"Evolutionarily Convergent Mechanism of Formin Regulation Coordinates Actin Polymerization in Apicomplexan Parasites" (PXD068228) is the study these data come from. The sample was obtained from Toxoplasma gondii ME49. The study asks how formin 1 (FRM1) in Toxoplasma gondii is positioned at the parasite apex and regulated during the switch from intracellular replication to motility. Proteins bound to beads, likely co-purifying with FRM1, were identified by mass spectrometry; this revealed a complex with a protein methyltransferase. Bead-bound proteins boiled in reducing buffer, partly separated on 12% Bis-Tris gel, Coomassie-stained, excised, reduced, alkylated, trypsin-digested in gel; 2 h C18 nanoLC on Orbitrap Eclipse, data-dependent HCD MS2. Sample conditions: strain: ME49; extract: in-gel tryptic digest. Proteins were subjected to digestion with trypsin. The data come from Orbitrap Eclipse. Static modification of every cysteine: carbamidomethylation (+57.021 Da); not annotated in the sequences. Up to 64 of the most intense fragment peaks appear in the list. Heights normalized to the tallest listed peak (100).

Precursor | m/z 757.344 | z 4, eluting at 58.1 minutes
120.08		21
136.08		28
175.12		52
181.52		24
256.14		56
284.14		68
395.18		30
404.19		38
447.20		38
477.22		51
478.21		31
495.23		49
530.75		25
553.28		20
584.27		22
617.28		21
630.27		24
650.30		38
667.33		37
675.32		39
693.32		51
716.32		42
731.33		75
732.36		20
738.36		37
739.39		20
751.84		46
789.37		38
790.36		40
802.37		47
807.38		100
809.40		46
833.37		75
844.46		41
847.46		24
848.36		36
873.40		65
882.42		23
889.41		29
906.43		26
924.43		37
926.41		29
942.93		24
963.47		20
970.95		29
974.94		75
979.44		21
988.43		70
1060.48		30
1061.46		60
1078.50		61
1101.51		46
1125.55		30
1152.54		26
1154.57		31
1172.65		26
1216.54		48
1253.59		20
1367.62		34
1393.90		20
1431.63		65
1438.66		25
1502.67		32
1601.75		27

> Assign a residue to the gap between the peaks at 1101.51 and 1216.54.
The match is aspartate (D): gap 115.03, residue mass 115.03.

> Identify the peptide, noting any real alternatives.
QAHSAPTNVGDPWYASQDLDAANAM[+15.9949]SHR, probability 99%

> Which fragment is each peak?
immonium Y: 136.08
y1+: 175.12
internal PW-CO: 256.14
internal PW: 284.14
b8-H2O++: 395.18
b8++: 404.19
internal PWY: 447.20
b5-H2O+: 477.22
b5-NH3+: 478.21
b5+: 495.23
b11-H2O++: 530.75
internal PTNVGD: 584.27
y5+: 617.28
y17+++: 650.30
y6-CH4SO+: 667.33
b7-H2O+: 675.32
b7+: 693.32
y13++: 716.32
y6+: 731.33
y7-CH4SO+: 738.36
y14++: 751.84
b8-H2O+: 789.37
b8-NH3+: 790.36
y7+: 802.37
b8+: 807.38
y8-CH4SO+: 809.40
y15++: 833.37
y8+: 873.40
b9-NH3+: 889.41
b9+: 906.43
y9-CH4SO+: 924.43
y16++: 926.41
b10+: 963.47
y17++: 974.94
y9+: 988.43
b11-H2O+: 1060.48
b11-NH3+: 1061.46
b11+: 1078.50
y10+: 1101.51
y11-CH4SO+: 1152.54
y11+: 1216.54
y13-CH4SO+: 1367.62
y13+: 1431.63
y14+: 1502.67

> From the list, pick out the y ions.
y1, y5, y6, y7, y8, y9, y10, y11, y13, y14, y15, y16 and y17.